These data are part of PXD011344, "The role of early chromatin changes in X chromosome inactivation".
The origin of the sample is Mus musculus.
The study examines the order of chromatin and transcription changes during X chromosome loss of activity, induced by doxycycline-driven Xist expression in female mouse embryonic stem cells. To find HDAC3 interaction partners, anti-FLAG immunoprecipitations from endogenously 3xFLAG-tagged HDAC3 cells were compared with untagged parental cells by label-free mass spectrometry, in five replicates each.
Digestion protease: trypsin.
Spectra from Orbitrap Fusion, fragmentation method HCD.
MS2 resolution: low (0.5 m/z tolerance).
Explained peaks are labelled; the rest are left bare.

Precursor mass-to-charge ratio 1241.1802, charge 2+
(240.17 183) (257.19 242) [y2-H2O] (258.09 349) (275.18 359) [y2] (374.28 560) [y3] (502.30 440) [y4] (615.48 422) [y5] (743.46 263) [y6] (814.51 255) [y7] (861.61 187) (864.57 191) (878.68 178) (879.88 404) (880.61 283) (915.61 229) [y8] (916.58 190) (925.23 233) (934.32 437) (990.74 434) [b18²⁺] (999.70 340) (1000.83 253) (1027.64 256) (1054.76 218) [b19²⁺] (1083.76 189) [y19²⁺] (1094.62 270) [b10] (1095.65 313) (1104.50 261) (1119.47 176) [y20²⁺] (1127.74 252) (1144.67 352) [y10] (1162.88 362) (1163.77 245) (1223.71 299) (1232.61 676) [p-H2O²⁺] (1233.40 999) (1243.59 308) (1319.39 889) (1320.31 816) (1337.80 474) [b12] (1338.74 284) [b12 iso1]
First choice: LMALGPIRLEQDQTTAQLQVQK
Estimated probability: 99%
Mods: none; Chemical formula: C107H185N31O34S; Monoisotopic mass: 2480.3421 Da; Precursor error: +1.5 ppm; Intensity explained: 42%; Bonds covered: 11 of 21; Protein match: Microtubule-actin cross-linking factor 1, isoforms 6/7 (Macf1, Q69ZZ9); Location: 1616-1637; Species: Mus musculus; Stretches of unproven order: L1-M2, L4-E10, Q11-D12, Q13-T14, Q21-K22